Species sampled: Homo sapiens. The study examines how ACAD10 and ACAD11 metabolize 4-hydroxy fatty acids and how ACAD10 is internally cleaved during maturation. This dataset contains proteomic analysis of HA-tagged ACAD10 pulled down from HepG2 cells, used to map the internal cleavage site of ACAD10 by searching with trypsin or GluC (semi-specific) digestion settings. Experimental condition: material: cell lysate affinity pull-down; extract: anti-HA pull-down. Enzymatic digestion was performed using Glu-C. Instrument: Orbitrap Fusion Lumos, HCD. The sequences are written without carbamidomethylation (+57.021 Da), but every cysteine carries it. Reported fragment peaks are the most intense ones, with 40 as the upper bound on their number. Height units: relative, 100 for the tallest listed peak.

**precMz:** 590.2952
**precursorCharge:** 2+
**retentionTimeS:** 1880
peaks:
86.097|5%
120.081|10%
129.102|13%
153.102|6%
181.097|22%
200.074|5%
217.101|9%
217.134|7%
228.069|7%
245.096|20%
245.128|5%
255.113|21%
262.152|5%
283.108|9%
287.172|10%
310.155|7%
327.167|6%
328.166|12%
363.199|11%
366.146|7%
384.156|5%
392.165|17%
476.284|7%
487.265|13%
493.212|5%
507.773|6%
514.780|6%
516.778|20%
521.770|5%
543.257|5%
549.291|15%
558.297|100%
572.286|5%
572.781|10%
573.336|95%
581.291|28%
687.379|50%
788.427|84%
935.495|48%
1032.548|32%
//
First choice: M[Oxidation]PFTNPLTRS [high, 99%]
Calculated monoisotopic mass: 1178.5754 Da
Mass error: +0.4 ppm
Share of listed intensity explained: 80%
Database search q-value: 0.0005
Protein match: Acyl-CoA dehydrogenase family member 10 (ACAD10, Q6JQN1)
Position in protein: 608-617
Species: Homo sapiens
Order taken from the database: R9-S10
Peaks accounted for:
86.097,imm(L/I)
120.081,imm(F)
181.097,b2-CH4SO
217.101,a2
245.096,b2
245.128,y2-NH3
262.152,y2
287.172,y5++
328.166,b3-CH4SO
363.199,y3
392.165,b3
476.284,y4
493.212,b4
507.773,y9-H2O++
516.778,y9++
543.257,b5-CH4SO
558.297,prec-CH4SO++
573.336,y5
581.291,prec-H2O++
687.379,y6
788.427,y7
935.495,y8
1032.548,y9